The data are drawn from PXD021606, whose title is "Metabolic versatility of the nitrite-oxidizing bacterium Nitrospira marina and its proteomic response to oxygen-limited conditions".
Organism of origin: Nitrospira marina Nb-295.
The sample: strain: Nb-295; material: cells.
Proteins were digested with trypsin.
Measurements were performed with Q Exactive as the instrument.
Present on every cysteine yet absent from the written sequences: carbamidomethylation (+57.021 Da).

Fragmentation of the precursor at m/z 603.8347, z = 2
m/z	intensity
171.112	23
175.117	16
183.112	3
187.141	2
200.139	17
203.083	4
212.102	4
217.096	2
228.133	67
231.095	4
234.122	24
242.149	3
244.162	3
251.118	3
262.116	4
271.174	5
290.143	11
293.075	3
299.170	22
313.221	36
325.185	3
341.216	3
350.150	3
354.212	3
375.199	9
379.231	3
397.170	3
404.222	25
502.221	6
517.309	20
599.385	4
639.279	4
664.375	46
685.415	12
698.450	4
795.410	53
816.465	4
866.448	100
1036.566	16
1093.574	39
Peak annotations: y1 +R 175.117; y4 +GTA 404.222; y5 +L 517.309; y6 +F 664.375; y7 +M 795.410; y8 +A 866.448; y10 +GI 1036.566; y11 +G 1093.574; b2 +IG 171.112; b3 +G 228.133; b4 +I 341.216; a3 200.139; a4 313.221; internal-AM 203.083; internal-GIA 242.149; internal-GGIA 299.170; internal-AMF 350.150
Peptide: IGGIAMFLGTAR
Posterior probability: 90%
Competing matches: none close
Formula: C54H91N15O14S | Monoisotopic mass: 1205.6591 Da | Error: -3.5 ppm | Bond coverage: 9 of 11 | Protein match: Molybdopterin synthase catalytic subunit (moaE, D8PDJ9) | Position in protein: 44-55 | Measured neutral mass: 1205.655 Da | Order taken from the database: G9-A11